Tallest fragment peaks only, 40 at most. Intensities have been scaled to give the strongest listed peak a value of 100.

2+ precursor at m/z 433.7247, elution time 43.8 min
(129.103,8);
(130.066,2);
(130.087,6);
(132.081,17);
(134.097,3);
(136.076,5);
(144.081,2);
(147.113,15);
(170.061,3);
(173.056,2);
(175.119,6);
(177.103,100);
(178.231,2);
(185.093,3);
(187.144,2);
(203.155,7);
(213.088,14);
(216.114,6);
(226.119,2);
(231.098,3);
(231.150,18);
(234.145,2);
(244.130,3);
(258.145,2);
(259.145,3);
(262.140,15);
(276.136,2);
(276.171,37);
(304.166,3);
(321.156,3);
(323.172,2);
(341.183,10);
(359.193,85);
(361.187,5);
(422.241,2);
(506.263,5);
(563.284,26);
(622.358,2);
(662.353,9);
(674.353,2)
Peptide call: [+57.0215]-FVGFPDK - good
Modifications: carbamidomethylation on the N-terminus; Theoretical neutral mass: 865.4334 Da; Precursor mass error: +1.7 ppm; Intensity explained: 78%; Backbone bonds with an ion: 6 of 6; Protein: Hyaluronan and proteoglycan link protein 1 (HAPLN1, P10915); Residues: 334-340; Neutral mass: 865.435 Da; Residues whose order the peaks leave open: none
Annotation: {"y1+": 147.113, "y2+": 262.140, "y3+": 359.193, "y4+": 506.263, "y5+": 563.284, "y6+": 662.353, "b2+": 304.166, "b3+": 361.187, "y1-H2O+": 129.103, "y1-NH3+": 130.087, "y2-H2O+": 244.130, "y3-H2O+": 341.183, "a1+": 177.103, "a2+": 276.171, "internal PD-CO": 185.093, "internal PD": 213.088}

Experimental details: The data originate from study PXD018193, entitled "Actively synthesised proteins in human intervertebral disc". The analysed material came from Homo sapiens. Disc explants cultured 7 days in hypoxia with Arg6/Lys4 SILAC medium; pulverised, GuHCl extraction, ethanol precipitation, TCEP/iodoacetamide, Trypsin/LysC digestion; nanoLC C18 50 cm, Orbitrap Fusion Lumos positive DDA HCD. Experimental condition: material: nucleus pulposus; treatment: ex vivo explant culture with heavy arginine and lysine in hypoxia (1% oxygen); time: 7 days; medium: arginine- and lysine-free alpha-MEM with 10% dialysed FBS, Arg6 and Lys4. Digestion enzyme: trypsin. Mass spectrometer: Orbitrap Fusion Lumos. Fragmentation method: HCD.